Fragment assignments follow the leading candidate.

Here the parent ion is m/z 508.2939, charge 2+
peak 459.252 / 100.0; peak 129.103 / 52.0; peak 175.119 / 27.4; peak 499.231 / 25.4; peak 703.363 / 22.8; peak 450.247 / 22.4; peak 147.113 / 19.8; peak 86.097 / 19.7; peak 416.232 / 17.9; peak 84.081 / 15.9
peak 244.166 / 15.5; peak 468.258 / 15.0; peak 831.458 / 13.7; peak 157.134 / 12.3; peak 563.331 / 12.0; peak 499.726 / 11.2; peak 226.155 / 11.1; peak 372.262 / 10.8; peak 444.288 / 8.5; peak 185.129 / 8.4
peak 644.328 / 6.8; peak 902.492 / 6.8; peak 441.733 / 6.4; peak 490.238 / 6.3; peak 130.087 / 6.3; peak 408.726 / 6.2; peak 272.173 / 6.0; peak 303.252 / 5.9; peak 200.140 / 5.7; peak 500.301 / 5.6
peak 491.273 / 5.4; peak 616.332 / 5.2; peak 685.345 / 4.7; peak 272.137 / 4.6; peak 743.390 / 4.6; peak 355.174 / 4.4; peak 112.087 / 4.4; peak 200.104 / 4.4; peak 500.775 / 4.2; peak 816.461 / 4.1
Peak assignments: 147.11 [y1 +K], 372.26 [y3 +PK], 616.33 [y5 +DE], 703.36 [y6 +S], 831.46 [y7 +K], 416.23 [y7^2], 902.49 [y8 +A], 185.13 [b2 +LA], 644.33 [b6], 129.10 [y1-H2O], 130.09 [y1-NH3], 685.35 [y6-H2O], 157.13 [a2], 84.08 [imm(K-NH3)], 86.10 [imm(L/I)]
Rank 1: LAKSDEPKK 0.95
Monoisotopic mass: 1014.5710 Da
Precursor error: +2.2 ppm
Explained intensity: 41%
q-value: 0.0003
From protein: Histone H1.0 (H1-0, P07305)
Protein's organism: Homo sapiens

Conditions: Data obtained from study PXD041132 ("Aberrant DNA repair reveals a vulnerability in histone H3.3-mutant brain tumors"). The specimen is from Homo sapiens. Sample conditions: strain: U2OS; material: cells (histone gel bands from total extract). The protein sample was treated with trypsin for digestion. Data were collected with HCD fragmentation on Q Exactive HF.